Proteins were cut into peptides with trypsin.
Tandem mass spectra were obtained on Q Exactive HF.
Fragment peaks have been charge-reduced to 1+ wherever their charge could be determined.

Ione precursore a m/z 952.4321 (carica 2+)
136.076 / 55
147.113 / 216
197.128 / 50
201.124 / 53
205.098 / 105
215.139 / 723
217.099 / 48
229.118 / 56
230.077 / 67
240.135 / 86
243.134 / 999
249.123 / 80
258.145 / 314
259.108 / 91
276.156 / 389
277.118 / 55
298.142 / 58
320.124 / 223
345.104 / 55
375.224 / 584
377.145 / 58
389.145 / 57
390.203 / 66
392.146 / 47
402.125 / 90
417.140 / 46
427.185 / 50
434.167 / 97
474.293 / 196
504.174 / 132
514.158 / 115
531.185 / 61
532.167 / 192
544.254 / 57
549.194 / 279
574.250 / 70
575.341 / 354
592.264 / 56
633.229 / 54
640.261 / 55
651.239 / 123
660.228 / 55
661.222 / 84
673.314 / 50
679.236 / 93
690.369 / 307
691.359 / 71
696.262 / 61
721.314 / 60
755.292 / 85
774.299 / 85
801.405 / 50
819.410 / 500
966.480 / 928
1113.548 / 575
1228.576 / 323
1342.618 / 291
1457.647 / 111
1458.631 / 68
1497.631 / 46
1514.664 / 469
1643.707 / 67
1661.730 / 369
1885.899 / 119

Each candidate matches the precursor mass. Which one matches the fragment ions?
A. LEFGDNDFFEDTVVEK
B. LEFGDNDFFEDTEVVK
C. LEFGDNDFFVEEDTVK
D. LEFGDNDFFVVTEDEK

Select A (LEFGDNDFFEDTVVEK). Compare the matched b and y ions: 16 for A, 14 for B, 11 for C and 12 for D.

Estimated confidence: confident, 99%
Ion assignments:
147.11 y1
276.16 y2
375.22 y3
474.29 y4
575.34 y5
690.37 y6
819.41 y7
966.48 y8
1113.55 y9
1228.58 y10
1342.62 y11
1457.65 y12
1514.66 y13
1661.73 y14
243.13 b2
390.20 b3
258.15 y2-H2O
801.41 y7-H2O
1497.63 y13-NH3
774.30 b7-NH3
215.14 a2
201.12 internal TV
205.10 internal FG
229.12 internal VE
230.08 internal DN
249.12 internal EF-CO
259.11 internal EF-H2O
277.12 internal EF
320.12 internal FGD
345.10 internal DND
377.15 internal NDF
392.15 internal FED
402.13 internal GDND
434.17 internal FGDN